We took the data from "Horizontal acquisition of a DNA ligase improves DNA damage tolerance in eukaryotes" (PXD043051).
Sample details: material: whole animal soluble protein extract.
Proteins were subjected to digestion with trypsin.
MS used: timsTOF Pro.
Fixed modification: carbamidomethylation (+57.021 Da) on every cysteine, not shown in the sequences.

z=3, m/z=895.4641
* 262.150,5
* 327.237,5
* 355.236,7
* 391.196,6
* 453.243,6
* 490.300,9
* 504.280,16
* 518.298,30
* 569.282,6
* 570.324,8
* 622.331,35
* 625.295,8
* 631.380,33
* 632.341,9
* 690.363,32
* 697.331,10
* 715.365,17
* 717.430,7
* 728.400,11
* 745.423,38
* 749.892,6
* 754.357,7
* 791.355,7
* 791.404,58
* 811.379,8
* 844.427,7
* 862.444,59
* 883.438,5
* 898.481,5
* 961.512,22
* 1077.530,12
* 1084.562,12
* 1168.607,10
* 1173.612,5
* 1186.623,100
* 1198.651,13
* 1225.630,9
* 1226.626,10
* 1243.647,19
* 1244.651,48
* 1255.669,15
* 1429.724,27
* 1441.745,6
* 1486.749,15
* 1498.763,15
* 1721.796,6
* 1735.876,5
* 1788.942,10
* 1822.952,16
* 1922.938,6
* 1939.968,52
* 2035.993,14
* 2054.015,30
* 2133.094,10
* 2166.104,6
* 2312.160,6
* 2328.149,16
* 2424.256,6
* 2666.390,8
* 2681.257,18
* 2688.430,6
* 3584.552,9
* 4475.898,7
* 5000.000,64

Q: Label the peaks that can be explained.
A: {"y(10)": 1186.623, "y(7)": 862.444, "y(6)": 791.404, "y(17)": 1939.968, "b(7)": 745.423, "b(6)": 631.380, "y(5)": 690.363, "b(5)": 518.298, "y(18)": 2054.015, "y(8)": 961.512, "y(4)": 504.280, "b(17)": 1822.952, "b(14)": 1498.763, "y(12)": 1486.749, "y(18)-H2O": 2035.993, "b(12)": 1198.651, "b(7)-NH3": 728.400, "y(10)-H2O": 1168.607, "a(5)": 490.300, "b(4)": 355.236, "a(7)": 717.430, "y(7)-H2O": 844.427, "y(17)-NH3": 1922.938, "y(20)-H2O": 2312.160, "y(3)": 391.196, "a(4)": 327.237}

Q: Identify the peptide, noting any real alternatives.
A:
1. AGILYINPADLGWNPQVATWIDTR (prob. 0.99)

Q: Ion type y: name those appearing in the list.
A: y3, y4, y5, y6, y7, y8, y10, y12, y17 and y18.

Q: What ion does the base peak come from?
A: The m/z 1186.623 peak is y(10), meaning the last 10 residues (PQVATWIDTR), charge 1+.

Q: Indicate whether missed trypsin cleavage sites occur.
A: Missed cleavages: none.

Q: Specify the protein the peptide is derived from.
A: Dynein beta chain, ciliary (EDS130_LOCUS5098, A0A813T3S5, Adineta ricciae), residues 2300 to 2323 (not unique: other genes encoding it, 8).